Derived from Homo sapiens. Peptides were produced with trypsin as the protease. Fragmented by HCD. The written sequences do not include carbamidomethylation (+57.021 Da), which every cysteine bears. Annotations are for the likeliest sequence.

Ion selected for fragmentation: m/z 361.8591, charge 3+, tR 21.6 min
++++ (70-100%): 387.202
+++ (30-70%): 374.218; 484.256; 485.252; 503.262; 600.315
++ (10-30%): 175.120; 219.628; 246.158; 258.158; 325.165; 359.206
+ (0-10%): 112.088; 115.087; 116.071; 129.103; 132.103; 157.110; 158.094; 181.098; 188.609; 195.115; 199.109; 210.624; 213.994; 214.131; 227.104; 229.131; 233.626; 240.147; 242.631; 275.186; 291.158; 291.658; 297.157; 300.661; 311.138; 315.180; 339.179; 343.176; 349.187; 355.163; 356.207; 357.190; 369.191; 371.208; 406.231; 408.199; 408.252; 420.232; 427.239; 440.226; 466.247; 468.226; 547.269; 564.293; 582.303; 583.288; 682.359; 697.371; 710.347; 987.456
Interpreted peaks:
b3	387.202
y5	600.315
b4	484.256
y3	374.218
y4-H2O	485.252
y4	503.262
a3	359.206
y1	175.120
y2	246.158
b2	258.158
y6++	349.187
b3-H2O	369.191
y3-NH3	357.190
y5++	300.661
y5-H2O	582.303
y2-NH3	229.131
EP internal	227.104
b6	710.347
y1-NH3	158.094
y5-NH3	583.288
y3-H2O	356.207
b2-H2O	240.147
b4-H2O	466.247
a6	682.359
b4++	242.631
PP internal	195.115
b4-H2O++	233.626
y1-H2O	157.110
y6	697.371
PEQ internal	355.163
imm. R-NH3	112.088
y5-H2O++	291.658
EP-CO internal	199.109
b5++	291.158
Matches:
* RTEPPEQAR | very high
Mods: none
Molecular formula: C44H74N16O16
Theoretical neutral mass: 1082.5469 Da
Intensity explained: 82%
Observed mass: 1082.555 Da
Residues whose order the peaks leave open: R1-T2